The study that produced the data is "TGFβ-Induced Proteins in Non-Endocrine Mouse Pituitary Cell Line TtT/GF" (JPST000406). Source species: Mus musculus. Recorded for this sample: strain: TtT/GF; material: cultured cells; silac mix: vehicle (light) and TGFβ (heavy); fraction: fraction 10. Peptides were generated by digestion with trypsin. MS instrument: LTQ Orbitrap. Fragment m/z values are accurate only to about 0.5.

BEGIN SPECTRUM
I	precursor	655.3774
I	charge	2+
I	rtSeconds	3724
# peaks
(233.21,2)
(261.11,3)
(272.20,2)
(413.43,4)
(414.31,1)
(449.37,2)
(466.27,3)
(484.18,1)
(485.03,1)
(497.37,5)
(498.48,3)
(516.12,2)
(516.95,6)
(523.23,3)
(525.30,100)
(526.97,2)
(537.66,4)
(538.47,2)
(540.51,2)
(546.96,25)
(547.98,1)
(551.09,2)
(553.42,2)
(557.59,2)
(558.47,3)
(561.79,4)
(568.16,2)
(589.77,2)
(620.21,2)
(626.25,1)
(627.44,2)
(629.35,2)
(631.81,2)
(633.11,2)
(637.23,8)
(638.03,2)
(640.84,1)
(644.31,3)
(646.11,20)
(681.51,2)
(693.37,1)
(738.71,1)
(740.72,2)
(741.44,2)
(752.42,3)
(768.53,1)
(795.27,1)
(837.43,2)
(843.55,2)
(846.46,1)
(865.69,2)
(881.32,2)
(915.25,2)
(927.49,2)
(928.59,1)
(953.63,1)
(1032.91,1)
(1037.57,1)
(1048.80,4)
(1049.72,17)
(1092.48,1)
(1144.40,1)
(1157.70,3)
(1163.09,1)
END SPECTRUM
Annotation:
466.27: y(4)
553.42: y(5)
681.51: y(6)
752.42: y(7)
1049.72: y(10)
525.30: y(10)²⁺
261.11: b(2)
558.47: b(5)
629.35: b(6)
1157.70: b(11)
646.11: precursor-H2O²⁺
Proposed peptide: FLPSLAQSALEK(+6) (secure)
PTMs: a heavy SILAC label on K12 | Formula: C54[13C]6H98N14O18 | Theoretical neutral mass: 1308.7385 Da | Precursor mass error: +1.3 ppm | Intensity explained: 53% | Cleavages seen: 6 of 11 | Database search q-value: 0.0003 | From protein: von Willebrand factor A domain-containing protein 8 (Vwa8, Q8CC88) | Organism: Mus musculus | Measured neutral mass: 1308.740 Da | Order not fixed by the main ion series: F1-L2, P3-L5, A9-E11